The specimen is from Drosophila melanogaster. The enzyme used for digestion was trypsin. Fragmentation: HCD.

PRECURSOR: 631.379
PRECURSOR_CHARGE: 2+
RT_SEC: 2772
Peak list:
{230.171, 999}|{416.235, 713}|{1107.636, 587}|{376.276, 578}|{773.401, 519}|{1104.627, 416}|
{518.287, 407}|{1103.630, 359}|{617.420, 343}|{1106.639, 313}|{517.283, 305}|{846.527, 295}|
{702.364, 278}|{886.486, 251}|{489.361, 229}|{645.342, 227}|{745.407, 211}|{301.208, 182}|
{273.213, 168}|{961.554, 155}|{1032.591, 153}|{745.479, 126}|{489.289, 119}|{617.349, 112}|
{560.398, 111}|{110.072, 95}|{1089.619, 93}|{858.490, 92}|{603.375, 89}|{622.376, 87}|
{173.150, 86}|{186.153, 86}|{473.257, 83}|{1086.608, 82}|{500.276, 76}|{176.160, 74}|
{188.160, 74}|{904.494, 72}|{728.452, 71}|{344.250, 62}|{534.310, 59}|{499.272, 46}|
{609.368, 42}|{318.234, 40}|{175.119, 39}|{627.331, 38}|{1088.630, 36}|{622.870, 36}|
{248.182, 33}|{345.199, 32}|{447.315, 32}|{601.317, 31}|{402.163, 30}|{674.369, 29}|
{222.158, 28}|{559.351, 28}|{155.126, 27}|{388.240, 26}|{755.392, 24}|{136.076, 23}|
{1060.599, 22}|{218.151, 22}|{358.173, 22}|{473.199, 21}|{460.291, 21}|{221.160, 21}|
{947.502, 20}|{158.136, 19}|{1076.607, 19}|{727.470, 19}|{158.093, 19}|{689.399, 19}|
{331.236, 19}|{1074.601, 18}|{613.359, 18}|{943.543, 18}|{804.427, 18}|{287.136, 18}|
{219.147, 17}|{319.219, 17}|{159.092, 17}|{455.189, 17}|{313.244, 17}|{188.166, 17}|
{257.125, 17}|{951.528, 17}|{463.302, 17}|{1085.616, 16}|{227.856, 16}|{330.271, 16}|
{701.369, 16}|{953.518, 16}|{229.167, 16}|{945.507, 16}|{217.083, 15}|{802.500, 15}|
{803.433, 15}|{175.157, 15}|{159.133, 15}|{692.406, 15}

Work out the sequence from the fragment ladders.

The precursor m/z of 631.379 at charge 2+ translates to a neutral mass of 1260.743 Da.

y series, C-terminal residue first, counted from water plus a proton (19.018):
y1 376.276: +357.258 = K(+229.16)
y2 489.361: +113.085 = L/I
y3 560.398: +71.037 = A
y4 617.420: +57.022 = G
y5 745.479: +128.059 = Q
y6 846.527: +101.048 = T
y7 961.554: +115.027 = D
What is left from the last y ion to MH+: 300.20 = A with the terminal +229.16

b ladder as read from the N-terminus, with a proton (1.007) as the base:
b1 301.208: +300.201 = A with the terminal +229.16
b2 416.235: +115.027 = D
b3 517.283: +101.048 = T
b4 645.342: +128.059 = Q
b5 702.364: +57.022 = G
b6 773.401: +71.037 = A
b7 886.486: +113.085 = L/I
From the final b ion to the whole peptide (MH+ minus water): 357.25 = K(+229.16)

Matched peptide: [TMT6plex]-ADTQGAIK[TMT6plex]. Calculated mass: 1260.744 Da. Caveat: nothing in these steps tells L from I.

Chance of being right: 99%
What each peak is:
230.171  intact tag
416.235  b2
376.276  y1
773.401  b6
617.420  y4
517.283  b3
846.527  y6
702.364  b5
886.486  b7
489.361  y2
645.342  b4
745.407  a6
301.208  b1
273.213  a1
961.554  y7
745.479  y5
489.289  a3
617.349  a4
560.398  y3
858.490  a7
622.376  parent-H2O²⁺
728.452  y5-NH3
499.272  b3-H2O
627.331  b4-H2O
622.870  parent-NH3²⁺
402.163  internal DTQG
674.369  a5
388.240  a2
755.392  b6-H2O
358.173  internal TQGA
943.543  y7-H2O
287.136  internal TQG
257.125  internal QGA
217.083  internal DT